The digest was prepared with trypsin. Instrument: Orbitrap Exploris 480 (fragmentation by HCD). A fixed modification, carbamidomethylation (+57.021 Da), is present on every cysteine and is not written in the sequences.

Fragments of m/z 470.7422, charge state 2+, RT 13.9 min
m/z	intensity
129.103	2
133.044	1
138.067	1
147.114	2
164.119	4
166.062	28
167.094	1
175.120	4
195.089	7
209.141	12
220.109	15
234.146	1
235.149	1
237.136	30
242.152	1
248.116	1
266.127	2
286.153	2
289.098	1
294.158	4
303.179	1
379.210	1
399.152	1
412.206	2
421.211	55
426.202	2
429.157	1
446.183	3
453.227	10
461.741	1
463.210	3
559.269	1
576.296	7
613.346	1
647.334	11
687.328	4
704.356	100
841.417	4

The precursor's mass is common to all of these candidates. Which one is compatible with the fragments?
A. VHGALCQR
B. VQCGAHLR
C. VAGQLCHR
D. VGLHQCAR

Select A (VHGALCQR).

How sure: high
Peak assignments: C(cam) immonium at 133.04; HG-CO internal at 167.09; y1 at 175.12; HG internal at 195.09; a2 at 209.14; b2 at 237.14; GAL internal at 242.15; HGA internal at 266.13; y2-NH3 at 286.15; CQ internal at 289.10; b3 at 294.16; y2 at 303.18; HGAL internal at 379.21; y7^2 at 421.21; y3-NH3 at 446.18; precursor-H2O^2 at 461.74; y3 at 463.21; y4-NH3 at 559.27; y4 at 576.30; y5 at 647.33; y6-NH3 at 687.33; y6 at 704.36; y7 at 841.42